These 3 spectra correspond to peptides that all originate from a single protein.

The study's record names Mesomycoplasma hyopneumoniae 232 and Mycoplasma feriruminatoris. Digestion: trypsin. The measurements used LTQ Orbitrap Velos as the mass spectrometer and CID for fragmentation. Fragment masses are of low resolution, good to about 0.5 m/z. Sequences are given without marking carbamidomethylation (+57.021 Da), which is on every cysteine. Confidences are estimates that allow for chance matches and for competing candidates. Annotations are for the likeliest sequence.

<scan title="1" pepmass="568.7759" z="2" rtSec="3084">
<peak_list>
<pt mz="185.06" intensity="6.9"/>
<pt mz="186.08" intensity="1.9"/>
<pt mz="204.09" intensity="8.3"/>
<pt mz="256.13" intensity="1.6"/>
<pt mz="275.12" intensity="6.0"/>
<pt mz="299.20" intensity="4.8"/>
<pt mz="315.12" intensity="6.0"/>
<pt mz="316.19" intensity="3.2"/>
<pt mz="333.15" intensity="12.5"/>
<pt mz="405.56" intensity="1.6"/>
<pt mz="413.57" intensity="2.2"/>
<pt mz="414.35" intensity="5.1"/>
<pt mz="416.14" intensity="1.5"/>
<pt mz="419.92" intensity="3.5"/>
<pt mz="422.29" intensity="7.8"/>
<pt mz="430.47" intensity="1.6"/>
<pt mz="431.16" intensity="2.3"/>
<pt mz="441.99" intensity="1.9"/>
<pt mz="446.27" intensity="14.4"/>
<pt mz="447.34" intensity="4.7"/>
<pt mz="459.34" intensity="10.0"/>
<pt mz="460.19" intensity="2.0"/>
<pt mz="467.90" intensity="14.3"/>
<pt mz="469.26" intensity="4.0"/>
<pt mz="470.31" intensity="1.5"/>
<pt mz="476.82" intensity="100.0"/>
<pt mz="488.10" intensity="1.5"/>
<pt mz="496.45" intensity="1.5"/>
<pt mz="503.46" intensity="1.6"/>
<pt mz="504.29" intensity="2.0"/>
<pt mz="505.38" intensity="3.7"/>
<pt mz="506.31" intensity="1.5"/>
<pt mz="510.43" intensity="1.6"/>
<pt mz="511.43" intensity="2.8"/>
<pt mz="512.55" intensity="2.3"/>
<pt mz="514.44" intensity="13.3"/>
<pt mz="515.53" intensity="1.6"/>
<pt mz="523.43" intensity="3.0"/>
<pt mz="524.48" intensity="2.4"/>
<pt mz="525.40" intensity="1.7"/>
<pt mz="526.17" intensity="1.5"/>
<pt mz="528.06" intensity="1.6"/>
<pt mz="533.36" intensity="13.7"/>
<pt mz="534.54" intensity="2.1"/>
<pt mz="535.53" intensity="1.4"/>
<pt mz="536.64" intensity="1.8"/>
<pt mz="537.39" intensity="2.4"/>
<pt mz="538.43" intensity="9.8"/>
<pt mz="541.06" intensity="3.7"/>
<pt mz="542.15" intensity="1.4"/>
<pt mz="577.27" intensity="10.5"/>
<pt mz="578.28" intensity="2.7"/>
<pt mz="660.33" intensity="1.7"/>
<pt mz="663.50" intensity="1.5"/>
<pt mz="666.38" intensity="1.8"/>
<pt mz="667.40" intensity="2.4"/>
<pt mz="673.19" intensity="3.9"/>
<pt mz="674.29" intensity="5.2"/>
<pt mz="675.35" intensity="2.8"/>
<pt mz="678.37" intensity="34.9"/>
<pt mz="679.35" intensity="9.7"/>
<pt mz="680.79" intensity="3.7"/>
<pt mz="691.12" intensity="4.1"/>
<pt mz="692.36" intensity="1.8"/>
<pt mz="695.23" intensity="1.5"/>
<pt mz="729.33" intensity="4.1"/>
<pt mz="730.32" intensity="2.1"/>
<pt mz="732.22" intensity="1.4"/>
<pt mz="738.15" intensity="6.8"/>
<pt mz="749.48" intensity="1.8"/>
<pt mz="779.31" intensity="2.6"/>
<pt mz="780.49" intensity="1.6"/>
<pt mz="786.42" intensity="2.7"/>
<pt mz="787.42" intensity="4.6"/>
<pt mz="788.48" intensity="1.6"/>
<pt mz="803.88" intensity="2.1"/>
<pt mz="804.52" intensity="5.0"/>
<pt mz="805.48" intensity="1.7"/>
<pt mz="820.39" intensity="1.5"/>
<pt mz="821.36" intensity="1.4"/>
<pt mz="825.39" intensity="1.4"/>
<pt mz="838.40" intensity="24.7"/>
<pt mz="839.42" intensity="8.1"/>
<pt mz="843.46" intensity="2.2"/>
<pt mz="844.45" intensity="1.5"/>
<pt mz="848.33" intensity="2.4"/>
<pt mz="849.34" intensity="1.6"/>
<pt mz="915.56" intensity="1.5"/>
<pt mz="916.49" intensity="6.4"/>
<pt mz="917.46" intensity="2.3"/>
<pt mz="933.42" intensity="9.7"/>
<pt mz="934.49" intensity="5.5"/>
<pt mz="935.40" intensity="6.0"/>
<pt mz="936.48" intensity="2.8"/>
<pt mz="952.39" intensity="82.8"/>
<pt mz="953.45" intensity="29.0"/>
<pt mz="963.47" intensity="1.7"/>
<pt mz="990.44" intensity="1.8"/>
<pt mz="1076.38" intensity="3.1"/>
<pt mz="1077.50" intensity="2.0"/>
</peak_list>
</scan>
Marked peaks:
204.09,y2
333.15,y3
446.27,y4
577.27,y5
678.37,y6
838.40,y7
952.39,y8
476.82,y8++
533.36,y9++
185.06,b2
299.20,b3
459.34,b4
933.42,b8
315.12,y3-H2O
935.40,y8-NH3
467.90,y8-H2O++
673.19,b6-H2O
674.29,b6-NH3
786.42,b7-H2O
787.42,b7-NH3
431.16,a4
447.34,y4 isotope
460.19,b4 isotope
578.28,y5 isotope
675.35,b6-NH3 isotope
679.35,y6 isotope
788.48,b7-NH3 isotope
839.42,y7 isotope
936.48,y8-NH3 isotope
953.45,y8 isotope
Possible peptides:
#1 AINCTMLEGK, probability 99%

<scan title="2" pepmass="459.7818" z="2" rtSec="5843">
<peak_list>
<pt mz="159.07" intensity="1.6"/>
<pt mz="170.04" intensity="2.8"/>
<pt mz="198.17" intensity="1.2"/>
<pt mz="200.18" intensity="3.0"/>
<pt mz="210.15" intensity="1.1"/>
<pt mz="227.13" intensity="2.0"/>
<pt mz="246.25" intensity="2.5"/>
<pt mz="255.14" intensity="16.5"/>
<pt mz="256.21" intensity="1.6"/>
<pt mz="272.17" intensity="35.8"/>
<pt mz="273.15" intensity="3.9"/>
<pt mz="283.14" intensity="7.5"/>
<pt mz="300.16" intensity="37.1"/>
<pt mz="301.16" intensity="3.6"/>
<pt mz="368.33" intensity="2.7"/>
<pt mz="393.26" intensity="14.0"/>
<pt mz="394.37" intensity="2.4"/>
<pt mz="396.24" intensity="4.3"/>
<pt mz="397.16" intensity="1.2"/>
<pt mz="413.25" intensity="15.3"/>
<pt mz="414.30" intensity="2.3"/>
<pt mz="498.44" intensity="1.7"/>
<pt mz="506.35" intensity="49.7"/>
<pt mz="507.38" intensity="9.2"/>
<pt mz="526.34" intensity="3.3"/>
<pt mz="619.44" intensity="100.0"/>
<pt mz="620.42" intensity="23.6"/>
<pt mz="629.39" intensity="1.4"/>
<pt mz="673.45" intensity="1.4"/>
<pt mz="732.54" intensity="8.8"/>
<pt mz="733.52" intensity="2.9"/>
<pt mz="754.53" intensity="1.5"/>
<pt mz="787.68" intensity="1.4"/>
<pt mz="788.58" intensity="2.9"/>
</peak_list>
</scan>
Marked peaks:
246.25,y2
393.26,y3
506.35,y4
619.44,y5
732.54,y6
300.16,b2
413.25,b3
526.34,b4
673.45,b5
283.14,b2-NH3
396.24,b3-NH3
272.17,a2
394.37,y3 isotope
397.16,b3-NH3 isotope
414.30,b3 isotope
507.38,y4 isotope
620.42,y5 isotope
733.52,y6 isotope
Possible peptides:
#1 WLILFAR, probability 99%

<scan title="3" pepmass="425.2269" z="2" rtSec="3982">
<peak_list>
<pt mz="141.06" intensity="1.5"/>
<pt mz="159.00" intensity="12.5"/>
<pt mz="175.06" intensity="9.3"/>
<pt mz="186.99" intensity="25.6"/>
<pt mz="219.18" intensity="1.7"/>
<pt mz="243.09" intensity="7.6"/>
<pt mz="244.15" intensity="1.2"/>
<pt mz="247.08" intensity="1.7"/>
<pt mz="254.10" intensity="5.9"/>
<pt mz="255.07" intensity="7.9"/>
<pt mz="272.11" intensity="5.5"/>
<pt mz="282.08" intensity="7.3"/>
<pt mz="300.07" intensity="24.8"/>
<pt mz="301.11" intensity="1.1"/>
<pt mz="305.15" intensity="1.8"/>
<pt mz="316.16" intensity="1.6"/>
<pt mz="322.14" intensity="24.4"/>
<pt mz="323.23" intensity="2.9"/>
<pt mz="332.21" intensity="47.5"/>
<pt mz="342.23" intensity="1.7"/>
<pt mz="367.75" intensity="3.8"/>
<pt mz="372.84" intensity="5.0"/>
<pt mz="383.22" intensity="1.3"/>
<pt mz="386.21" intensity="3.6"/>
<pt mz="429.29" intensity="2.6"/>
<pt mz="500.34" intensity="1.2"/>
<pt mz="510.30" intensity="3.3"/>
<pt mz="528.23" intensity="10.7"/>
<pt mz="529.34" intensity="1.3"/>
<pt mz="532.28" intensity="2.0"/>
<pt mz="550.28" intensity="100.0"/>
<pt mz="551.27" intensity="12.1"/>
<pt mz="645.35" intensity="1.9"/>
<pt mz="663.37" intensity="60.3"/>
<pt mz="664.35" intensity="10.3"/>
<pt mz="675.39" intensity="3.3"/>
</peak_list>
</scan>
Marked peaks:
175.06,y1
322.14,y2
550.28,y4
663.37,y5
332.21,y5++
367.75,y6++
186.99,b2
300.07,b3
429.29,b4
528.23,b5
675.39,b6
282.08,b3-H2O
510.30,b5-H2O
159.00,a2
272.11,a3
529.34,b5 isotope
551.27,y4 isotope
664.35,y5 isotope
Possible peptides:
#1 DALEVFR, probability 99%

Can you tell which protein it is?
Small ribosomal subunit protein uS7 (rpsG, Q601W7, Mesomycoplasma hyopneumoniae).

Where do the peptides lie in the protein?
AINCTMLEGK (26-35), DALEVFR (57-63), WLILFAR (103-109).

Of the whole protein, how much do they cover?
That is 24 of 156 residues, so 15%.